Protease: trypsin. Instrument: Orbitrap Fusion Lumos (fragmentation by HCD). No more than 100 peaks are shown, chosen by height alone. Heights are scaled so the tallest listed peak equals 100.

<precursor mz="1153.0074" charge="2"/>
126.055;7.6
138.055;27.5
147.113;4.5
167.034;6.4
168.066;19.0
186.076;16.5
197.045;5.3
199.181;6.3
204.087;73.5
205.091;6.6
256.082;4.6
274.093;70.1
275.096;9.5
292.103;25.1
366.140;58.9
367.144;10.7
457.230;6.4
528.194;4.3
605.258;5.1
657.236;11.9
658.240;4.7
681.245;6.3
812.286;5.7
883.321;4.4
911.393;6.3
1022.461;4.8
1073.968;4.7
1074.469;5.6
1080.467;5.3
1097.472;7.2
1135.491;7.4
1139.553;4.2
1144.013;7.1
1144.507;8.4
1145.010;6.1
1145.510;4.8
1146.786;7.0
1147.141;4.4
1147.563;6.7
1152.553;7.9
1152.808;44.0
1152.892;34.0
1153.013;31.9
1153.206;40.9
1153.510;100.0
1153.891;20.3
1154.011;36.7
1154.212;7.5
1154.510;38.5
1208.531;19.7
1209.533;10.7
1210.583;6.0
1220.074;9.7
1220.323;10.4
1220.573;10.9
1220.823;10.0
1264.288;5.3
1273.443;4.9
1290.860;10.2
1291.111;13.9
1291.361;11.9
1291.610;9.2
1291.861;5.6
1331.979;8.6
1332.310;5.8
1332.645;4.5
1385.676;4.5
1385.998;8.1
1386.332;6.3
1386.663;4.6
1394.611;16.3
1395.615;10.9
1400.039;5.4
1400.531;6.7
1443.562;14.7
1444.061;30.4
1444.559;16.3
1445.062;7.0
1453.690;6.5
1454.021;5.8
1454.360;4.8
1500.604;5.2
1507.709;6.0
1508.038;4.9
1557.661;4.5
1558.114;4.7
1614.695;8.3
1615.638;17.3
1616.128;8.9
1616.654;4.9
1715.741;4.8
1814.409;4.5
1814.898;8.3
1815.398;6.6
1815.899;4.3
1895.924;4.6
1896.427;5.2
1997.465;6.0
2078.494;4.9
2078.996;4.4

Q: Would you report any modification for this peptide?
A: Nope.

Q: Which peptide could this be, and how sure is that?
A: ASWASSTGYWGEDSEGDTGTIK
Confidence: 0.99
Could also be: n/a

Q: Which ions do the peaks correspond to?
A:
147.11 y1+
1022.46 y10+
1208.53 y12+
1394.61 y13+
1557.66 y14+
1614.70 y15+
1715.74 y16+
1073.97 y20++
911.39 b9+
1097.47 b10+
1074.47 y20++ M+1
1209.53 y12+ M+1
1395.62 y13+ M+1

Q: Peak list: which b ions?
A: b9 and b10.